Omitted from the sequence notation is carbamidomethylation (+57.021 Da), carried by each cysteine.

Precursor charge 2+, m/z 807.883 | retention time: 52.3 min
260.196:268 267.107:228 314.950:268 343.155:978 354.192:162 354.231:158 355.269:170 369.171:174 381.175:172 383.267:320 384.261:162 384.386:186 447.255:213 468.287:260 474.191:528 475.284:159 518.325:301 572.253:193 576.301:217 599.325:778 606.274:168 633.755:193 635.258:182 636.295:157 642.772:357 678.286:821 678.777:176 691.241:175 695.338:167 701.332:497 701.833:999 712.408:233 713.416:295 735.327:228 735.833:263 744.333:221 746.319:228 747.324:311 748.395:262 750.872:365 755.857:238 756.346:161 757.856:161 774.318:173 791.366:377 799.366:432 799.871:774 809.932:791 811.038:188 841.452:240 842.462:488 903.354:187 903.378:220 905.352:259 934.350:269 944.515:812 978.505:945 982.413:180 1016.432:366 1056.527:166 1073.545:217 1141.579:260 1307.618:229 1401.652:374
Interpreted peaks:
260.196 y2
468.287 y4
599.325 y5
712.408 y6
841.452 y7
978.505 y8
1141.579 y9
1401.652 y11
701.332 y11^2
750.872 y12^2
343.155 b3
474.191 b4
774.318 b6
903.378 b7
1016.432 b8
642.772 b10^2
678.286 b11^2
633.755 b10-H2O^2
746.319 a6
799.366 precursor-NH3^2
799.871 precursor-NH3^2 iso1
Rank 1: NVEMYHEIMHALK
ID confidence: 99%
Other possibilities: none close
Modified residues: none | Theoretical neutral mass: 1613.7694 Da | Share of listed intensity explained: 45% | Bond coverage: 11 of 12 | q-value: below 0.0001 | Neutral mass: 1613.751 Da

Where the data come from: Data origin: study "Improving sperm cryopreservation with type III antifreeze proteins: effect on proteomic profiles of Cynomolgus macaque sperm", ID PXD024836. Recorded for this sample: organism: Macaca fascicularis; material: sperm. The proteins underwent trypsin digestion. Analysis was carried out on timsTOF Pro.